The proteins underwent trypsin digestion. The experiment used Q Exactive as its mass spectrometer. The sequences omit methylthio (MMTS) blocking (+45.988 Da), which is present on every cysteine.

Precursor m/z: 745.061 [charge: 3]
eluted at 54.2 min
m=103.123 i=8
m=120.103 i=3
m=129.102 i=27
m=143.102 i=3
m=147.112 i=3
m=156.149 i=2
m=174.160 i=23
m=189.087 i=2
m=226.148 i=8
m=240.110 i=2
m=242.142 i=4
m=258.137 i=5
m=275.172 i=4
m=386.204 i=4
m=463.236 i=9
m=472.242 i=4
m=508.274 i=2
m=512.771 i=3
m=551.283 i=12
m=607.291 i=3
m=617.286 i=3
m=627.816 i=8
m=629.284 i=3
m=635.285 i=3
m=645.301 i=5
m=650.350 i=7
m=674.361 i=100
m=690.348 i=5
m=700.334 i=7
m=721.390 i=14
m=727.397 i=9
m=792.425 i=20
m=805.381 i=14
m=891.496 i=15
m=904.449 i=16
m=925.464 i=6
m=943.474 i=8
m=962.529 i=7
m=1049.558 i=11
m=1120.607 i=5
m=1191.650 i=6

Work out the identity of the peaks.
* 147.112 = y1
* 275.172 = y2
* 551.283 = y4
* 650.350 = y5
* 721.390 = y6
* 792.425 = y7
* 891.496 = y8
* 962.529 = y9
* 1049.558 = y10
* 1120.607 = y11
* 1191.650 = y12
* 943.474 = b9
* 472.242 = b9++
* 129.102 = y1-H2O
* 386.204 = y3-H2O
* 925.464 = b9-H2O
* 463.236 = b9-H2O++
* 512.771 = b10-H2O++
* 627.816 = b13-NH3++

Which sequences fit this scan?
PKPTSTTETVAASAVAAVFEQK
Confidence: 0.99

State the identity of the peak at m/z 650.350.
The ion observed at m/z 650.350 is y5. It represents the last 5 residues (VFEQK), charge 1+.

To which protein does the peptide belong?
Pyruvate kinase 1 (CDC19, P00549), residues 373 to 394.

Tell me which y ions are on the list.
y1, y2, y4, y5, y6, y7, y8, y9, y10, y11 and y12.

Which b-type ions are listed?
b9.